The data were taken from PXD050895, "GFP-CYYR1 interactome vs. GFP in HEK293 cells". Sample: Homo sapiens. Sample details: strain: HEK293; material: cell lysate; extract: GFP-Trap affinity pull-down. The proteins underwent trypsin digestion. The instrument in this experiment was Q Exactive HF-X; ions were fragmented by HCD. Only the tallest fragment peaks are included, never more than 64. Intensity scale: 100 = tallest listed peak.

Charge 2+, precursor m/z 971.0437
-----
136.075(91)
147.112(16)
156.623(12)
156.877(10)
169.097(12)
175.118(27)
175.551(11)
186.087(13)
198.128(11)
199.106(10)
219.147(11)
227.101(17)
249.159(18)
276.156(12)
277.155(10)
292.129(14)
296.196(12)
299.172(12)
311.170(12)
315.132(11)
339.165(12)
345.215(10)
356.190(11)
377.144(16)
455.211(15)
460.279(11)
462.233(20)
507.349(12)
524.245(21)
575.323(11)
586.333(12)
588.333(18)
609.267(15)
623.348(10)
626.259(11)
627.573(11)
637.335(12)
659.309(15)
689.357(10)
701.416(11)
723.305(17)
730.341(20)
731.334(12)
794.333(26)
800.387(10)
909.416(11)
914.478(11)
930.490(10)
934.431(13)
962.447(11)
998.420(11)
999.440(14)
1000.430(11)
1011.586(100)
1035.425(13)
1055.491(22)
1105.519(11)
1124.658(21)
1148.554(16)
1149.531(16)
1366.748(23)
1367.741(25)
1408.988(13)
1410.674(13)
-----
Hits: {"LYQGINQLPNVIQALEK": "99%"}
Modifications: none | Elemental formula: C88H145N23O26 | Theoretical neutral mass: 1940.0731 Da | Mass error: -0.1 ppm | Share of listed intensity explained: 44% | Cleavages seen: 11 of 16 | Precursor neutral mass: 1940.073 Da
Peaks accounted for: y1 147.112, y2 276.156, y4 460.279, y5 588.333, y6 701.416, y9 1011.586, y10 1124.658, y12 1366.748, b2 277.155, b4 462.233, b5 575.323, b6 689.357, b8 930.490, b7-17 800.387, a2 249.159, QGI internal 299.172, PNV internal 311.170, INQ internal 356.190, PNVIQA internal 623.348, Imm-Y 136.075, y12 isotope 1367.741